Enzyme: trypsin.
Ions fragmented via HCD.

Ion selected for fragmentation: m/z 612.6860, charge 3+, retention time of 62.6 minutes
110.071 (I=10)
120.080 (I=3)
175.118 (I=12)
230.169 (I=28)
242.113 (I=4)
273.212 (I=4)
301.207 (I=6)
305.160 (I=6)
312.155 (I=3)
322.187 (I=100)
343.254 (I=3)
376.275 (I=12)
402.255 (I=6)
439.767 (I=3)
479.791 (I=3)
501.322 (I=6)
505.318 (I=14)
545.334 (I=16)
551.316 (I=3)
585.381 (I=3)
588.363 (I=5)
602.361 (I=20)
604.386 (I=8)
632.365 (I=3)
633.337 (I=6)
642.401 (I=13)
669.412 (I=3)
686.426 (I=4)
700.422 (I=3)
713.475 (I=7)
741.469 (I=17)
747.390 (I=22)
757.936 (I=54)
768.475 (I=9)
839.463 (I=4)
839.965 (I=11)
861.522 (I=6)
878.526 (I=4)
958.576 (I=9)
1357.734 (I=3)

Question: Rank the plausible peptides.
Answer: [+229.1629]-ATVMDVK[+229.1629]PVDFR [0.99]

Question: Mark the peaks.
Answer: 120.08 (imm. F) | 175.12 (y1) | 230.17 (cleaved tag) | 273.21 (a1) | 301.21 (b1) | 305.16 (y2-NH3) | 312.16 (internal PVD) | 322.19 (y2) | 402.26 (b2) | 501.32 (b3) | 545.33 (y7++) | 602.36 (b7++) | 632.37 (b4) | 633.34 (y5) | 669.41 (internal DVK[+229.1629]P) | 700.42 (b9++) | 747.39 (b5) | 757.94 (b10++)
Likely co-fragmented peptide: [+229.1629]-LIEGVHPGSLVEK[+229.1629] [z=3] - 376.28 (y1) | 505.32 (y2) | 585.38 (b3) | 604.39 (y3) | 642.40 (b4) | 741.47 (b5) | 861.52 (y6) | 878.53 (b6) | 958.58 (y7)